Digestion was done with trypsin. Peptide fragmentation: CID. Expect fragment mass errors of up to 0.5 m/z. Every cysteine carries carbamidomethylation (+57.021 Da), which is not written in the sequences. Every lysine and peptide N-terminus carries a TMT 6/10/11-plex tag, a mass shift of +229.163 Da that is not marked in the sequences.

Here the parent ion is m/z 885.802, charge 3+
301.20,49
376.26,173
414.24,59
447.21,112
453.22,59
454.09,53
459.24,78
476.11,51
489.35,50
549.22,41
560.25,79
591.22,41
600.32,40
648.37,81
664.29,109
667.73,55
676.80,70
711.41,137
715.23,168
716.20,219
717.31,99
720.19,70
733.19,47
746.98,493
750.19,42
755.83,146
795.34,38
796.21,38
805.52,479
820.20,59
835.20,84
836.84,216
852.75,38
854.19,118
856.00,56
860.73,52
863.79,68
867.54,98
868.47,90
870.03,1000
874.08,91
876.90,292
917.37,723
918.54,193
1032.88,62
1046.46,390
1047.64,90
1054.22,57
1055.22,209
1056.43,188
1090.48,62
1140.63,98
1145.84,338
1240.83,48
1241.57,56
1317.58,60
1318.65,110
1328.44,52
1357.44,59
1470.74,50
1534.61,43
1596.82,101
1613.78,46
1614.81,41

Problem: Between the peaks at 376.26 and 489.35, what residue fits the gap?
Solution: With a residue mass of 113.08, leucine or isoleucine (L/I) matches the gap of 113.09.

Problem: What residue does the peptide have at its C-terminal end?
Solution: K (lysine).

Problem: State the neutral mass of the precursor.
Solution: Using (m/z − 1.00728) × 3, the mass is 2654.384 Da.

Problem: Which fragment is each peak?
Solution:
mz,ion
376.26,y1 +K
489.35,y2 +I
733.19,y4 +DE
917.37,y6 +PS
459.24,y6 2+
1046.46,y7 +E
1145.84,y8 +V
648.37,b9 2+
676.80,b10 2+ +G
720.19,b11 2+ +S
755.83,b12 2+ +A
805.52,b13 2+ +V
870.03,b14 2+ +E
1140.63,b19 2+
600.32,y3-H2O
715.23,y4-H2O
591.22,b3-H2O
711.41,b11-H2O 2+
746.98,b12-H2O 2+
453.22,a2
1047.64,y7 13C

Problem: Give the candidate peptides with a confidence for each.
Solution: HNQIITEETGSAVEPSDEIK
Reliability: 0.99
Alternatives: -